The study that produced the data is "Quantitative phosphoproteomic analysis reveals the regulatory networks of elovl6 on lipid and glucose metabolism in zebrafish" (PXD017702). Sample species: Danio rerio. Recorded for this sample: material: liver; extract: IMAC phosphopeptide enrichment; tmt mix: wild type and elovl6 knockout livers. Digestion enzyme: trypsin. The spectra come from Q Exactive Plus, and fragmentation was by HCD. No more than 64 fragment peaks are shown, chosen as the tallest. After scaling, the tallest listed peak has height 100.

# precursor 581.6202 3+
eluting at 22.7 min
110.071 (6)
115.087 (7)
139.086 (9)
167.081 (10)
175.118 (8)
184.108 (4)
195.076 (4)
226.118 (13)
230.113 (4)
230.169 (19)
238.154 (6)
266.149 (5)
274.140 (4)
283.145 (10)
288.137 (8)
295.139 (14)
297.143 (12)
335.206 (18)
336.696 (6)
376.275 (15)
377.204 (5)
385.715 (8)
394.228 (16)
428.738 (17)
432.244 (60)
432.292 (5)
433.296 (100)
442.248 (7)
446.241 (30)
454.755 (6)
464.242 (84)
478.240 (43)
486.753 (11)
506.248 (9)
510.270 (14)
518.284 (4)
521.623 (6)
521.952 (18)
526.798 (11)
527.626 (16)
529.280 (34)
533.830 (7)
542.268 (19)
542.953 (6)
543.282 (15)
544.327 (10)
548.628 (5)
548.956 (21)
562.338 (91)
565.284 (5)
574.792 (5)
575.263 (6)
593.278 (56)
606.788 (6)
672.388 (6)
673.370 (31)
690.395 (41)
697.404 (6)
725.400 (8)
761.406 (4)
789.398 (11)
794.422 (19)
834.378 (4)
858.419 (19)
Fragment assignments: 376.275 (y1 +K(tmt)), 433.296 (y2 +G), 562.338 (y3 +E), 690.395 (y4 +Q), 394.228 (y5 2+ +P), 377.204 (b1 +(tmt)-M(ox)), 506.248 (b2 +E), 593.278 (b3 +S), 789.398 (b5 +PV), 544.327 (y3-H2O), 672.388 (y4-H2O), 673.370 (y4-NH3), 336.696 (y4-H2O 2+), 385.715 (y5-NH3 2+), 428.738 (y6-H3PO4 2+), 526.798 (y8-H3PO4 2+), 442.248 (b2-CH4SO), 529.280 (b3-CH4SO), 575.263 (b3-H2O), 725.400 (b5-CH4SO), 858.419 (b6-H3PO4), 565.284 (a3), 761.406 (a5), 548.956 (prec-H3PO4 3+), 226.118 (int(PQ)), 230.169 (cleaved tag)
Best hit: (tmt)-M(ox)ESPVS(ph)PQEGK(tmt) - very strong, 99%
PTMs: a TMT 6/10/11-plex tag on the N-terminus, oxidation on M1, phosphorylation on S6 and a TMT 6/10/11-plex tag on K11
Calculated mass: 1741.8363 Da
Mass error: +1.4 ppm
Explained intensity: 52%
Cleavages seen: 9 of 10
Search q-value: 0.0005
Organism: Danio rerio
Measured neutral mass: 1741.839 Da
Residues whose order the peaks leave open: P4-V5